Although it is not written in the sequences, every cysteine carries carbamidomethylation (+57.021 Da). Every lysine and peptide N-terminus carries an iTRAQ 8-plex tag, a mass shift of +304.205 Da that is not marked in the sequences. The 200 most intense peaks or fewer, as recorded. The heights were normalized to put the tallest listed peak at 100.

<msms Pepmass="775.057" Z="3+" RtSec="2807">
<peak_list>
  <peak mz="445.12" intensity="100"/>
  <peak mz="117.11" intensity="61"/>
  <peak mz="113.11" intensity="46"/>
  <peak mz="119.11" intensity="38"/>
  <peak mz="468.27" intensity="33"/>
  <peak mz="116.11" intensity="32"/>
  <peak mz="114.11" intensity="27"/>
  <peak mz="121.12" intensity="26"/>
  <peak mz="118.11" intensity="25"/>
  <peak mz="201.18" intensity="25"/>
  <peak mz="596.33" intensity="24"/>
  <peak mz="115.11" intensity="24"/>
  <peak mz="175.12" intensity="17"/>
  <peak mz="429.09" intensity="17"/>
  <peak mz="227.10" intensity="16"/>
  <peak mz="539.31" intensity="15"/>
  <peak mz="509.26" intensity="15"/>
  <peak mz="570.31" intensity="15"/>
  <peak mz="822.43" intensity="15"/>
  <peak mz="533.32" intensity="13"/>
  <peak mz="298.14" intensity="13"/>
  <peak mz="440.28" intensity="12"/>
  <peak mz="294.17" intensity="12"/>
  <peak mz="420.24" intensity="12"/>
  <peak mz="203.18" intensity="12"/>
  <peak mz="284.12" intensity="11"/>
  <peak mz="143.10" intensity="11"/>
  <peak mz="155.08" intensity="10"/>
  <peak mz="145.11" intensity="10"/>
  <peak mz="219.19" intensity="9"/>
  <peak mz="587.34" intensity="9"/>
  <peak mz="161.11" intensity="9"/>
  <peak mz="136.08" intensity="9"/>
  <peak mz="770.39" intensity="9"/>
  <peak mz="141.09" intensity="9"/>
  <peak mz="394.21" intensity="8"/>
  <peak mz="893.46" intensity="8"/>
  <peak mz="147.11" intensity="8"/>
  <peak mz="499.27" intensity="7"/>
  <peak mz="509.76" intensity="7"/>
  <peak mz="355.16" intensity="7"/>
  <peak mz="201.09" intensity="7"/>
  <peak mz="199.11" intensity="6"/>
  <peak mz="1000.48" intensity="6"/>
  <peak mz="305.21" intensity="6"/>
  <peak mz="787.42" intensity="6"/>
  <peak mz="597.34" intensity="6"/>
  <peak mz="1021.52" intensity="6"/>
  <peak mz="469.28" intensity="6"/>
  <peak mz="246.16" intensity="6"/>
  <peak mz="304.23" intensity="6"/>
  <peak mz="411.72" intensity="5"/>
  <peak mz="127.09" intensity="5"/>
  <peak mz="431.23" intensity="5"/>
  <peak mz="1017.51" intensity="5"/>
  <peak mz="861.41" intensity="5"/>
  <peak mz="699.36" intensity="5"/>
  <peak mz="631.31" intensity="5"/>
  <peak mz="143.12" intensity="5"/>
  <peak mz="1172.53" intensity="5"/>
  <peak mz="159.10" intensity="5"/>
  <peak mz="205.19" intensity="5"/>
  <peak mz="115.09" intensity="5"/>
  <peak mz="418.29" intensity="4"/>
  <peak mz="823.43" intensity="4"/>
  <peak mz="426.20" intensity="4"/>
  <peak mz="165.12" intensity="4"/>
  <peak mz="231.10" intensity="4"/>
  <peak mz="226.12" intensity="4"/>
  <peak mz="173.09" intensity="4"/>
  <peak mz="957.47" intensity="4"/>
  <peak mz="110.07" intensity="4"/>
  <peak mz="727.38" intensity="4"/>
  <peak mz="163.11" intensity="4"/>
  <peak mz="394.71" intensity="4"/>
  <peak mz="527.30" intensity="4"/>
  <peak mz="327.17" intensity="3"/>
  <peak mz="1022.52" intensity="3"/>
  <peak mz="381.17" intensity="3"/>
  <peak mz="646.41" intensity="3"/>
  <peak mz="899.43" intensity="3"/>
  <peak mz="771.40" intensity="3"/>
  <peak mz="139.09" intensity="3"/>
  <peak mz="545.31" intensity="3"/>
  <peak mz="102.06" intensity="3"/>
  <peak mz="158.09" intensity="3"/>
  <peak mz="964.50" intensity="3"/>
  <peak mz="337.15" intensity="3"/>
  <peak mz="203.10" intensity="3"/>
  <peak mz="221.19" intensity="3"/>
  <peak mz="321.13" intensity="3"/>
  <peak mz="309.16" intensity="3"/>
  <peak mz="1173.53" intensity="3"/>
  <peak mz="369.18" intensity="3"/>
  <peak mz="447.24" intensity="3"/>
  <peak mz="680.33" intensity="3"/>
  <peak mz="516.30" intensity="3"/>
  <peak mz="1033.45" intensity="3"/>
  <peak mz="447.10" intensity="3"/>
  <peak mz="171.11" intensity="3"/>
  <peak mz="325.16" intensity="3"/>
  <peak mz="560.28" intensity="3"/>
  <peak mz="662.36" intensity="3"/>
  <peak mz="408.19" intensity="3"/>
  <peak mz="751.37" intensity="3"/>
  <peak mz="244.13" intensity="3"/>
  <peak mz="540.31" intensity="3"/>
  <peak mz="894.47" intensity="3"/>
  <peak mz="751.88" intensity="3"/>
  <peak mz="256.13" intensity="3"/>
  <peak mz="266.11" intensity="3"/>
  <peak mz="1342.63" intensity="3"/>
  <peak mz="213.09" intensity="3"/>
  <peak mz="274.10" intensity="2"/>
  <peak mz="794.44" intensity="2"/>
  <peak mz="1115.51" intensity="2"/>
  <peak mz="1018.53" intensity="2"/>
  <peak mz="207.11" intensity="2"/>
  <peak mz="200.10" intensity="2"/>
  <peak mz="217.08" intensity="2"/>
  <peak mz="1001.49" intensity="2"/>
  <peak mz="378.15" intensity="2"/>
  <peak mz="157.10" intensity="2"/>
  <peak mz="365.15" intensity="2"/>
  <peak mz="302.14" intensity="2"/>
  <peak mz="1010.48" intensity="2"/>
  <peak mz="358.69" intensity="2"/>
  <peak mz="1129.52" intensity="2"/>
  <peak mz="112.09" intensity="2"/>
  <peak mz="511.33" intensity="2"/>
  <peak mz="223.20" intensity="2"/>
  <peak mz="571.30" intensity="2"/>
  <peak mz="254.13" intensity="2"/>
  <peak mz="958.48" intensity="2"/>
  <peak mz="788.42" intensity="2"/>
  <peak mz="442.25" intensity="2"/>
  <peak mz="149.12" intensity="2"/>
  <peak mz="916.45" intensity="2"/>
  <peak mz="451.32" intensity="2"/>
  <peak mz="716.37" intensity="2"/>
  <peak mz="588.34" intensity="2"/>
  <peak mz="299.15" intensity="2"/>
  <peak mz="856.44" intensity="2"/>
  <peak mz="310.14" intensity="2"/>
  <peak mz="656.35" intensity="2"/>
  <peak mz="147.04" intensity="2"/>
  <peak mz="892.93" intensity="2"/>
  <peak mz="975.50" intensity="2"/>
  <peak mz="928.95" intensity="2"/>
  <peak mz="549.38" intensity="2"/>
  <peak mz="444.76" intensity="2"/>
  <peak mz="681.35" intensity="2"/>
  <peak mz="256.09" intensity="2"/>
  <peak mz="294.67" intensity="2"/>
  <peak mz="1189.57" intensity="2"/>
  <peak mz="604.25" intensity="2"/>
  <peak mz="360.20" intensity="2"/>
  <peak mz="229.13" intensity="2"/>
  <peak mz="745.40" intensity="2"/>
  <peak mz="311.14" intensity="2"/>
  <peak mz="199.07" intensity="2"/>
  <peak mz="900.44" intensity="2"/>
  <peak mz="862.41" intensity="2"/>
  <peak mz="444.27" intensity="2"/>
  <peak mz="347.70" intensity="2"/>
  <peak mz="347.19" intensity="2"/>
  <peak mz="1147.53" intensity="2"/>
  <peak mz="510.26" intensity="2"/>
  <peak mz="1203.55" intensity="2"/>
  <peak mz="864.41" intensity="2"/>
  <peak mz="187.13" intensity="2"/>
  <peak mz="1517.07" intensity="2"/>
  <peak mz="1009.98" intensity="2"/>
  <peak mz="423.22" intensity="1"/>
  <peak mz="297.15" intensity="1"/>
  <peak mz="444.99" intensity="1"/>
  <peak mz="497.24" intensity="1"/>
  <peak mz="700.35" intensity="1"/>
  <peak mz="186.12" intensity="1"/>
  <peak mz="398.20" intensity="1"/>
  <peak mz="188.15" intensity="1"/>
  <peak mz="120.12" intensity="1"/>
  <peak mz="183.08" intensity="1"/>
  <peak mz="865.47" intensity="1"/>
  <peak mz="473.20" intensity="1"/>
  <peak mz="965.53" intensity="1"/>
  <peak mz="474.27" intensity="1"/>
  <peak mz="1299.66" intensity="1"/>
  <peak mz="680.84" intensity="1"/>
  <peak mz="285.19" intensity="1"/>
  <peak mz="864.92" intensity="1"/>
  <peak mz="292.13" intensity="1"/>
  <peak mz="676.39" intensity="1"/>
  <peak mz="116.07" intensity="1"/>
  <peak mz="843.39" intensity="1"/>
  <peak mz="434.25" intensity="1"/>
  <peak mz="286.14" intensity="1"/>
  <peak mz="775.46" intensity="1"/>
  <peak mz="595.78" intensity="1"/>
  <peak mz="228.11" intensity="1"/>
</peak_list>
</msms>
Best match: YAGPEAAGLGDTEAEAGGRAR (confident)
Mods: only the fixed ones
Formula: C90[13C]7H155N30[15N]O35
Calculated mass: 2322.1507 Da
Matched intensity: 58%
Bonds covered: 16 of 20
Measured neutral mass: 2322.149 Da
Order not shown by the fragments: P4-E5, G10-D11, G17-R19
Interpreted peaks:
102.06: imm(E)
112.09: imm(R-NH3)
113.11: reporter
114.11: reporter
115.11: reporter
116.11: reporter
117.11: reporter
118.11: reporter
119.11: reporter
120.12: reporter
121.12: reporter
136.08: imm(Y)
158.09: y1-NH3
175.12: y1
200.10: internal AAG
226.12: internal AGP
229.13: y2-NH3
246.16: y2
256.09: internal GDT-H2O
266.11: internal GPE-H2O
274.10: internal GDT
284.12: internal GPE
286.14: internal LGD
294.17: y6++
294.67: y6++ iso1
298.14: internal PEA
299.15: internal PEA iso1
302.14: internal TEA
305.21: tag ion
355.16: internal AGPE
358.69: y7++
369.18: internal PEAA
394.21: y8++
394.71: y8++ iso1
426.20: internal PEAAG
440.28: a1
442.25: y4-NH3
468.27: b1
469.28: b1 iso1
499.27: y5-NH3
509.26: y10++
509.76: y10++ iso1
510.26: y10++ iso2
516.30: y5
539.31: b2
540.31: b2 iso1
570.31: y6-NH3
587.34: y6
588.34: y6 iso1
596.33: b3
597.34: b3 iso1
680.33: y14++
680.84: y14++ iso1
681.35: y14++ iso2
699.36: y7-NH3
700.35: y7-NH3 iso1
716.37: y7
751.37: y16++
751.88: y16++ iso1
770.39: y8-NH3
771.40: y8-NH3 iso1
787.42: y8
788.42: y8 iso1
794.44: a5
822.43: b5
823.43: b5 iso1
864.41: y18++
864.92: y18++ iso1
865.47: a6
892.93: y19++
893.46: b6
894.47: b6 iso1
899.43: y9-NH3
900.44: y9-NH3 iso1
916.45: y9
964.50: b7
1000.48: y10-NH3
1001.49: y10-NH3 iso1
1017.51: y10
1018.53: y10 iso1
1021.52: b8
1022.52: b8 iso1
1115.51: y11-NH3
1172.53: y12-NH3
1173.53: y12-NH3 iso1
1189.57: y12
1342.63: y14-NH3

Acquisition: The sample material stems from Rattus rattus. Conditions of this sample: material: INS-1E insulinoma cells; strain: INS-1E. Cleaved with trypsin. Instrument and fragmentation method: LTQ Orbitrap Velos, HCD.